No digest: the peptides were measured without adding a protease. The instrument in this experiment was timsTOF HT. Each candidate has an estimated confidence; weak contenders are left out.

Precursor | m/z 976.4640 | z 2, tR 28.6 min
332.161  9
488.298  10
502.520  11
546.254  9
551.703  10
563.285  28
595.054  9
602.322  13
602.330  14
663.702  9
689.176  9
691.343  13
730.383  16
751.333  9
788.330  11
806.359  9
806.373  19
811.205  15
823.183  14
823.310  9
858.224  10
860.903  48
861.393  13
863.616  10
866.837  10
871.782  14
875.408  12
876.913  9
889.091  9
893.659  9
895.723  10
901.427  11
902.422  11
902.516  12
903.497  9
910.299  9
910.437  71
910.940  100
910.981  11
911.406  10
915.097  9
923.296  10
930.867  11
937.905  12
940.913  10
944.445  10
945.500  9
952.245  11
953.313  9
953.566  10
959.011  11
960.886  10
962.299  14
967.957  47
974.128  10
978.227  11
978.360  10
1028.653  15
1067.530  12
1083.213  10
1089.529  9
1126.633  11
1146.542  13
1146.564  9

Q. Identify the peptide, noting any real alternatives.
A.
1) TTFNVQDGPDFQDRVVN	high

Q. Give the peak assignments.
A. 910.940 b16(2+)+i, 910.437 b16(2+), 860.903 b15(2+), 967.957 precursor-NH3(2+), 563.285 b5, 806.373 b7, 730.383 y6, 691.343 b6, 602.322 y5, 875.408 y15(2+), 901.427 b16-H2O(2+), 1146.564 y10, 546.254 b5-NH3, 332.161 b3-H2O, 1089.529 y9

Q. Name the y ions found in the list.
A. y5, y6, y9, y10 and y15.

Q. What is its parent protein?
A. Thioredoxin, mitochondrial (Txn2, P97493), residues 60 to 76.

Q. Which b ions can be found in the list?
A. b5, b6, b7, b15 and b16.